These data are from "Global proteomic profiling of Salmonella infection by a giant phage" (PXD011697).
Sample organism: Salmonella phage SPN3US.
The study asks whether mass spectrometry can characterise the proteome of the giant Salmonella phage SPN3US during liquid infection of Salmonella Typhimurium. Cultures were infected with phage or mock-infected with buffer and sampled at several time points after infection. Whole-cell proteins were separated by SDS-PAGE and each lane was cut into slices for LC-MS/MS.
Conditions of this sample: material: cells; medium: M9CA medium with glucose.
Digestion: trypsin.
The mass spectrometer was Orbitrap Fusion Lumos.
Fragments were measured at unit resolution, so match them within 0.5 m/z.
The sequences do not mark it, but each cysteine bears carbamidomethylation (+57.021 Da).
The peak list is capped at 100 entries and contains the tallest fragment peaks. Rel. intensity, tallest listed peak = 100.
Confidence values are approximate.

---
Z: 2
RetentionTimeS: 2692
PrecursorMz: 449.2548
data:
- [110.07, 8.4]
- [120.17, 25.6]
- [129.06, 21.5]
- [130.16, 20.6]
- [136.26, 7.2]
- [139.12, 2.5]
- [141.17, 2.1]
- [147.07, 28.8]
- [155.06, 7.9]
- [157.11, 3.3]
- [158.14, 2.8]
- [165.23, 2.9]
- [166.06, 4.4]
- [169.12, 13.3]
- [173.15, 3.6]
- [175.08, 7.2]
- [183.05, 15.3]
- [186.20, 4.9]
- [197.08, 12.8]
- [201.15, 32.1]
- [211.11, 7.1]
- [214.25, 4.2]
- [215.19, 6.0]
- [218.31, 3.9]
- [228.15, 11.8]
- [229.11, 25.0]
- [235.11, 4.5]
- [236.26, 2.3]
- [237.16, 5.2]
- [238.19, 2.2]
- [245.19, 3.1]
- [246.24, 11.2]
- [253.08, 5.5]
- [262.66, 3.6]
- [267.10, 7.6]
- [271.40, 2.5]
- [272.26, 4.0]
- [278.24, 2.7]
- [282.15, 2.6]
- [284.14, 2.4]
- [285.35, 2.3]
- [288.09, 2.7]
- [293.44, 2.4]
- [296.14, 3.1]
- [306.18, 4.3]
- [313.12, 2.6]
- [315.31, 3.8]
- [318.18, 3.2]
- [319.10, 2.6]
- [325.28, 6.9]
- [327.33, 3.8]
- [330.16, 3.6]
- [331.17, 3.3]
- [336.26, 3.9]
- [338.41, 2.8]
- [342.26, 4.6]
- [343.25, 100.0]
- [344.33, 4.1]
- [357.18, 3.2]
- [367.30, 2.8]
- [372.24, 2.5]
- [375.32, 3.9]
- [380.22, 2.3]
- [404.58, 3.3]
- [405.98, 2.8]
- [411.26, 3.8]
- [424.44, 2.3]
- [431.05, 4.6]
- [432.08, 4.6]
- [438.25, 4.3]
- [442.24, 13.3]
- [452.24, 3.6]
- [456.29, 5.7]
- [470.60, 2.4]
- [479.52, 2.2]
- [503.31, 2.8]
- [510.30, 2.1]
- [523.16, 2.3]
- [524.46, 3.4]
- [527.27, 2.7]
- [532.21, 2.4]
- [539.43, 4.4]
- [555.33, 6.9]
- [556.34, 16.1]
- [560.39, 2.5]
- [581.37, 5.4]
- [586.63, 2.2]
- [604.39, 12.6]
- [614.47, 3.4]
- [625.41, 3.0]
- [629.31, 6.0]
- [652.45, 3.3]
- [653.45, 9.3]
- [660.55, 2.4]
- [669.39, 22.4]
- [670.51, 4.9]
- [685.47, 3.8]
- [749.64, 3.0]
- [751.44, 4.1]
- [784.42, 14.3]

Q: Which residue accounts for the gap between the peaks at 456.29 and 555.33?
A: Measured gap 99.04 versus residue mass 99.07: a match to valine (V).

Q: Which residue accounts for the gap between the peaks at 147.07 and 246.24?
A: Gap 99.17: valine (V), residue mass 99.07.

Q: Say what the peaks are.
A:
- y1, 147.07
- y2, 246.24
- y3, 343.25
- y4, 442.24
- y5, 556.34
- y6, 669.39
- y7, 784.42
- b2, 229.11
- b4, 456.29
- b5, 555.33
- b7, 751.44
- y1-H2O, 129.06
- y2-H2O, 228.15
- b2-H2O, 211.11
- a2, 201.15
- y6 isotope, 670.51

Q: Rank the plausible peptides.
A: (ac)-ADLNVPVK (confidence 85%)

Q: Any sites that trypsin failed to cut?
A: None present.

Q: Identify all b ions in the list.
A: b2, b4, b5 and b7.